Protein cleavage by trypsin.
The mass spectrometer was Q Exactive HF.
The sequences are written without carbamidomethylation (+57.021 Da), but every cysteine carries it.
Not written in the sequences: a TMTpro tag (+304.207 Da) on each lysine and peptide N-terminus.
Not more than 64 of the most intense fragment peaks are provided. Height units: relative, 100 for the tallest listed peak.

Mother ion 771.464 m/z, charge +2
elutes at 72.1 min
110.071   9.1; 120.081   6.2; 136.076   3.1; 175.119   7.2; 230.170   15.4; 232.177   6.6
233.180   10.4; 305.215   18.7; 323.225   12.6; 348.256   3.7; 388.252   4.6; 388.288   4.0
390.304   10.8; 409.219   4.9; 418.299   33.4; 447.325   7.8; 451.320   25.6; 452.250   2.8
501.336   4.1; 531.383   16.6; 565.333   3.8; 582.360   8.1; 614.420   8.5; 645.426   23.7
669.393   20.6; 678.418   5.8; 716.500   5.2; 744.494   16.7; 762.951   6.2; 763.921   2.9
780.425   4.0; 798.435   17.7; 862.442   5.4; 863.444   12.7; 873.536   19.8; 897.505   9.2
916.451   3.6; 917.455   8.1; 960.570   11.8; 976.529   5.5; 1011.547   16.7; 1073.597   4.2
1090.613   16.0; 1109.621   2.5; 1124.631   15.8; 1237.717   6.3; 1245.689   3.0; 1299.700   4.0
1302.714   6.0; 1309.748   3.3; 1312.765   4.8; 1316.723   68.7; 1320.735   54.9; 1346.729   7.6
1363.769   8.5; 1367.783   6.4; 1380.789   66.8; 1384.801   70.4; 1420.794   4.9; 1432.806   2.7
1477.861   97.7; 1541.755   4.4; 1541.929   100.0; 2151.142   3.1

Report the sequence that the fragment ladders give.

With m/z 771.464 and charge 2+, the precursor has a neutral mass of 1540.913 Da.

y series | from C-terminus | start H2O + H+ (19.018):
y1 451.320: +432.302 = K(+304.21)
y2 582.360: +131.040 = M
y3 669.393: +87.033 = S
y4 798.435: +129.042 = E
y5 897.505: +99.070 = V
y6 1011.547: +114.042 = N
y7 1124.631: +113.084 = L/I
Subtract the last y ion from the whole peptide (MH+): 417.29 = L/I with the terminal +304.21

b series, reading in from the N-terminus, initial value a proton (1.007):
b1 418.299: +417.292 = L/I with the terminal +304.21
b2 531.383: +113.084 = L/I
b3 645.426: +114.043 = N
b4 744.494: +99.068 = V
b5 873.536: +129.042 = E
b6 960.570: +87.034 = S
Going from the last b ion to the whole peptide (MH+ minus water): 563.34 = tentatively K(+304.21) + M, order unknown

Matched peptide: LLNVESMK. Calculated mass: 1540.914 Da. The masses do not tell L from I, so that choice is not read from the ladders.

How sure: 0.99
Assignments:
305.22: intact tag
390.30: a(1)
418.30: b(1)
451.32: y(1)
531.38: b(2)
565.33: y(2)-17
582.36: y(2)
645.43: b(3)
669.39: y(3)
716.50: a(4)
744.49: b(4)
762.95: parent-17^2+
780.43: y(4)-18
798.44: y(4)
873.54: b(5)
897.51: y(5)
960.57: b(6)
1011.55: y(6)
1073.60: b(7)-18
1124.63: y(7)
1541.93: parent